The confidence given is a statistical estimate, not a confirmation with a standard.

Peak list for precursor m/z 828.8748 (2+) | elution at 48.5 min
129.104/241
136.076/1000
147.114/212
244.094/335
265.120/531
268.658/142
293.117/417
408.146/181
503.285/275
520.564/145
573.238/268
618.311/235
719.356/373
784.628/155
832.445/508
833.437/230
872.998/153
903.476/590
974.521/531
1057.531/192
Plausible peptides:
  YEDQM(ox)AALTDDQLK 0.99
PTMs: oxidation on M5
Elemental formula: C69H109N17O28S
Precursor mass error: +0.1 ppm
Share of listed intensity explained: 81%
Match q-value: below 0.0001
Source protein: Protein translocase subunit SecA 1 (secA1, Q97PD6)
Protein positions: 29-42
Precursor neutral mass: 1655.735 Da
Peaks accounted for: 136.076 (immonium Y), 903.476 (y8), 265.120 (a2), 974.521 (y9), 832.445 (y7), 293.117 (b2), 719.356 (y6), 244.094 (internal DQ), 503.285 (y4), 129.104 (y1-H2O), 618.311 (y5), 147.114 (y1), 408.146 (b3)

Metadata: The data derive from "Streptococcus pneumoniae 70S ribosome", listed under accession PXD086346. Taxon: Streptococcus pneumoniae TIGR4. Conditions of this sample: strain: TIGR4; material: purified 70S ribosome; extract: in-gel trypsin digest, three gel slices. The peptides come from proteins digested with trypsin. Acquisition instrument: Q Exactive HF.